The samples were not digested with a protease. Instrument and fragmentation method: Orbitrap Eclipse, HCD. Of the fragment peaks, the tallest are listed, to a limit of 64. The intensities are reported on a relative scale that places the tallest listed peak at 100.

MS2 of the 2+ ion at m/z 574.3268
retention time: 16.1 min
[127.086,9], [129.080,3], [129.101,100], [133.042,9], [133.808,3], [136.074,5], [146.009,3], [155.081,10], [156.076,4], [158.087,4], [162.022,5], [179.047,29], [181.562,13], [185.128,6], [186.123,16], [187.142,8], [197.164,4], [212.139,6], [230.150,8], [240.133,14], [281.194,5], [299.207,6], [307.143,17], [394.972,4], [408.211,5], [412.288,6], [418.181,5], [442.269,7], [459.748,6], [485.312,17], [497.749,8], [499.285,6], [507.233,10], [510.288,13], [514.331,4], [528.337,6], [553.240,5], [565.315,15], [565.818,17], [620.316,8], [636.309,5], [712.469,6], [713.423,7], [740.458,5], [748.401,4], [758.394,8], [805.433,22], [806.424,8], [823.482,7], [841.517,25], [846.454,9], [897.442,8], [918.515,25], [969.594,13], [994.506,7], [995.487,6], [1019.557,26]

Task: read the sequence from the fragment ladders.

Since the precursor at m/z 574.3268 has charge 2+, its neutral mass is 1146.639 Da.

The y ladder begins at 19.018 (water plus a proton) and is read from the C-terminus:
y1 179.047: +160.029 = C(+57.02)
y2 307.143: +128.096 = K
y4 507.233: +200.090 = a gap that could be A + E
y5 620.316: +113.083 = L/I
y6 748.401: +128.085 = K
y7 805.433: +57.032 = G
y8 918.515: +113.082 = L/I
y9 1019.557: +101.042 = T
MH+ exceeds the last y ion by 128.09, corresponding to K

b ladder from the N-terminus, baseline proton = 1.007:
b2 230.150: +229.143 = a gap that could be K + T
b? 712.469: +482.319 = a gap (residues unknown)
b? 841.517: +129.048 = E
b? 969.594: +128.077 = K
Gap from the last b ion to MH+ - H2O: 160.04 = C(+57.02)

Across the two ladders, b 712.469 to the complement of y 507.233: 71.05 = A

The match is KTLGKIAEKC(+57.02) (calculated mass 1146.643 Da). The mass differences alone cannot distinguish L from I.

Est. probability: 0.99
Fragment matches:
179.047: y1
1019.557: y9
918.515: y8
841.517: b8
805.433: y7
485.312: b9^2
565.818: parent-NH3^2
307.143: y2
186.123: GK internal
565.315: parent-H2O^2
510.288: y9^2
969.594: b9
507.233: y4
133.042: Imm-C(cam)
620.316: y5
230.150: b2
442.269: KIAE internal
212.139: b2-H2O
185.128: IA internal
712.469: b7
459.748: y8^2
299.207: LGK internal
418.181: y3-H2O
748.401: y6